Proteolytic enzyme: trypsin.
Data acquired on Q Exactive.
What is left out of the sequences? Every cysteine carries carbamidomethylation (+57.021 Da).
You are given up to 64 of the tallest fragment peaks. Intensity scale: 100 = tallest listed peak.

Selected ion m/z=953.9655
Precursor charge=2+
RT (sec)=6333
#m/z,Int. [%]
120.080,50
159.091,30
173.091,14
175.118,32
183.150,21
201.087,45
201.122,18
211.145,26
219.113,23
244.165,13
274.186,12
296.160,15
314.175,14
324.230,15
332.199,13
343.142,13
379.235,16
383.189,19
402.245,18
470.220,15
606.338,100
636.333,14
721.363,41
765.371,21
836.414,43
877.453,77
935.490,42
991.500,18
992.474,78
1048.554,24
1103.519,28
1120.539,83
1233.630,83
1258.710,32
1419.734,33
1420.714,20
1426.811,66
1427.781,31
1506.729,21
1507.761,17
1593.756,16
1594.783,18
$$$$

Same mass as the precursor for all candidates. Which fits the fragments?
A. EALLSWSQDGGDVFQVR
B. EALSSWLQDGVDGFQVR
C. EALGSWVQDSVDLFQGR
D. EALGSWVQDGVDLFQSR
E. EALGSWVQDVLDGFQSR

Candidate B.

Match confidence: firm, 99%
Peaks accounted for: y5 606.34; y11 1233.63; y10 1120.54; y9 992.47; y8 877.45; imm F 120.08; b2 201.09; y6 721.36; y1 175.12; imm W 159.09; y10-NH3 1103.52; y13 1506.73; b4-H2O 383.19; LS internal 201.12; y3 402.25; y14 1593.76; b5-H2O 470.22; b3-H2O 296.16; b3 314.18; a2 173.09; y2 274.19